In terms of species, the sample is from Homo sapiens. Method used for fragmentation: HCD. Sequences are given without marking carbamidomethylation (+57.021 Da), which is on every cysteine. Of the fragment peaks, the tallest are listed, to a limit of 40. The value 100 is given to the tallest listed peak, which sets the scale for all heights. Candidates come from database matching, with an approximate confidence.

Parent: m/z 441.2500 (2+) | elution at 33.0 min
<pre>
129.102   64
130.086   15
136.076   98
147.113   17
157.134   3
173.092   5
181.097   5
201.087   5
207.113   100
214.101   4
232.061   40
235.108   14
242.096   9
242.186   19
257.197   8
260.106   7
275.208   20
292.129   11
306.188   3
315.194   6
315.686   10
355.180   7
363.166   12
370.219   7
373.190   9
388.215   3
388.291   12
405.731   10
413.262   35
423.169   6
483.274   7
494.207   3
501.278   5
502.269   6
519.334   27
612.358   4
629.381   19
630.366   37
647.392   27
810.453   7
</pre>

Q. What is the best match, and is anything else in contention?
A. AYQMLKK
Assignment confidence: 99%

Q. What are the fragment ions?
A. 147.113 (y1); 275.208 (y2); 388.291 (y3); 519.334 (y4); 647.392 (y5); 810.453 (y6); 405.731 (y6^2); 235.108 (b2); 363.166 (b3); 494.207 (b4); 129.102 (y1-H2O); 130.086 (y1-NH3); 257.197 (y2-H2O); 630.366 (y5-NH3); 315.686 (y5-NH3^2); 207.113 (a2); 242.186 (internal LK); 260.106 (internal QM); 292.129 (internal YQ); 373.190 (internal QML); 423.169 (internal YQM); 136.076 (imm Y)

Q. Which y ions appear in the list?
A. y1, y2, y3, y4, y5 and y6.